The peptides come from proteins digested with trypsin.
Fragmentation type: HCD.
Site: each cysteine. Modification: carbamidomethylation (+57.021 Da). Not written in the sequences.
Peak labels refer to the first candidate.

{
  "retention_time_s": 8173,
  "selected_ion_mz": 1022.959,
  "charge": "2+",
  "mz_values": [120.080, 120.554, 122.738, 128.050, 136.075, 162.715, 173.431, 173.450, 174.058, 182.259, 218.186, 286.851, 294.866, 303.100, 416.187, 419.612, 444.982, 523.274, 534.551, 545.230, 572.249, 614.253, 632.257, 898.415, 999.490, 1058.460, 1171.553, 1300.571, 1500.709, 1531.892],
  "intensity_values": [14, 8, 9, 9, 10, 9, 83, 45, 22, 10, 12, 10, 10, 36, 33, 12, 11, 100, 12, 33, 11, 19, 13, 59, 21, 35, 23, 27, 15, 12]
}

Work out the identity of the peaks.
- 523.274: y4
- 898.415: y7 +PYD
- 1058.460: y8 +C
- 1171.553: y9 +L
- 1300.571: y10 +E
- 1500.709: y12 +SI
- 174.058: b1 +(ac)-M
- 303.100: b2 +E
- 416.187: b3 +L
- 545.230: b4 +E
- 632.257: b5 +S
- 614.253: b5-H2O
- 136.075: Y immonium

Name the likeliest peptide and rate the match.
#1 (ac)-MELESIELCPYDPNHR 99%

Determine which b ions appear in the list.
b1, b2, b3, b4 and b5.